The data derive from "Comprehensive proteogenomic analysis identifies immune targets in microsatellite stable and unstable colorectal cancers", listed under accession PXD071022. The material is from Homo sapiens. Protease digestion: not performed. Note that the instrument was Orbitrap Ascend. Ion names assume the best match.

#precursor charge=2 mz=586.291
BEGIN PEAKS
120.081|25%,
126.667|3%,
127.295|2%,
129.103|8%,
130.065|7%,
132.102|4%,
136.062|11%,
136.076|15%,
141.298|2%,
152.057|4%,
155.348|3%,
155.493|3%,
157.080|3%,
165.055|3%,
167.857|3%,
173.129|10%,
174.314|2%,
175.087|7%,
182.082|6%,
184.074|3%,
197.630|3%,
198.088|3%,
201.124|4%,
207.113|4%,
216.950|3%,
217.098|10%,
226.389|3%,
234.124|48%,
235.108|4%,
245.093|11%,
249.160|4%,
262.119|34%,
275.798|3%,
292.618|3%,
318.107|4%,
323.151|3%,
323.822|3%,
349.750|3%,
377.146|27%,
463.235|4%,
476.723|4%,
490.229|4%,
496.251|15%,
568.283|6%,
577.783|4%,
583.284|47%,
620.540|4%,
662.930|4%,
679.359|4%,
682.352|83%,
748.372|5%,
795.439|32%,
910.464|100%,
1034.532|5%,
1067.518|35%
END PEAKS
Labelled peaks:
910.46	y8
682.35	y6
234.12	a2
583.28	y5
262.12	b2
795.44	y7
377.15	b3
120.08	immonium F
496.25	y4
136.08	immonium Y
245.09	b2-NH3
182.08	y1
490.23	b4
577.78	precursor-NH3^2
Possible sequences: {"NFDIVSGTRY": "99%"}
Modifications: none
Elemental formula: C52H78N14O17
Monoisotopic mass: 1170.5669 Da
Matched intensity: 69%
Backbone bonds with an ion: 6 of 9
Protein match: Dolichol-phosphate mannosyltransferase subunit 1 (DPM1, O60762)
Protein positions: 139-148
Taxon: Homo sapiens
Order not shown by the fragments: N1-F2, G7-R9